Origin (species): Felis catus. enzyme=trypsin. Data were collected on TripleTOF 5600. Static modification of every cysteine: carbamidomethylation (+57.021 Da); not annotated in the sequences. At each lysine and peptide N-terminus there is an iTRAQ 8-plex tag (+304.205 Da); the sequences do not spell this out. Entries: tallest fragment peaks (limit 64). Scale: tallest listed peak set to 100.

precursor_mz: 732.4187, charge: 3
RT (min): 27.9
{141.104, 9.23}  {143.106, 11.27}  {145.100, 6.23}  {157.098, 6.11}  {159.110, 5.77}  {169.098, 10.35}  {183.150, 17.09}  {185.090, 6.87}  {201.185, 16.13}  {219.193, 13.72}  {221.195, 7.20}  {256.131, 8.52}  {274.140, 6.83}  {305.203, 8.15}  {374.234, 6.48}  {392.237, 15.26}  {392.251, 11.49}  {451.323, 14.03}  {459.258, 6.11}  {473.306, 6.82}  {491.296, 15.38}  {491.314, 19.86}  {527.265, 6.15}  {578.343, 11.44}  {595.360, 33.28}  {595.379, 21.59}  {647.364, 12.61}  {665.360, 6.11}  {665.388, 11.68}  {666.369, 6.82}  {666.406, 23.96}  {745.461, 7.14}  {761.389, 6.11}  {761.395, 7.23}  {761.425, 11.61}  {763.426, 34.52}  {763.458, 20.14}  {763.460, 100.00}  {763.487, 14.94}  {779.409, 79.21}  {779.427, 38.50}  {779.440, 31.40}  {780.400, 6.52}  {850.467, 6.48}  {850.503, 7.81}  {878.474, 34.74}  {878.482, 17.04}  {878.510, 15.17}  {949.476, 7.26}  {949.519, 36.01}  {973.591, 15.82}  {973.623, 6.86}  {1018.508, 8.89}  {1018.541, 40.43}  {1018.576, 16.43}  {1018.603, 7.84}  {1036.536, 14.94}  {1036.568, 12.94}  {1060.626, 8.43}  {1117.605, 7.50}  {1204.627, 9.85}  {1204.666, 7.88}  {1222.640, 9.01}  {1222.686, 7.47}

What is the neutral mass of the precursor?
M = (m/z − 1.00728) × 3 = 2194.234 Da.

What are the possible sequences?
{"SVSSNVASVSPIPAGSK": "99%"}

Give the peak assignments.
451.323: y1 +K
595.379: y3 +GS
666.406: y4 +A
763.460: y5 +P
973.591: y7 +PI
1060.626: y8 +S
392.251: b1 +S
491.314: b2 +V
578.343: b3 +S
665.388: b4 +S
779.427: b5 +N
878.482: b6 +V
949.519: b7 +A
1036.568: b8 +S
1222.640: b10 +VS
745.461: y5-H2O
473.306: b2-H2O
647.364: b4-H2O
761.395: b5-H2O
1018.541: b8-H2O
1117.605: b9-H2O
1204.666: b10-H2O
157.098: int(SP-CO)
169.098: int(PA)
185.090: int(SP)
256.131: int(VSS-H2O)
274.140: int(VSS)

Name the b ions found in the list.
b1, b2, b3, b4, b5, b6, b7, b8 and b10.

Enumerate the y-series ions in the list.
y1, y3, y4, y5, y7 and y8.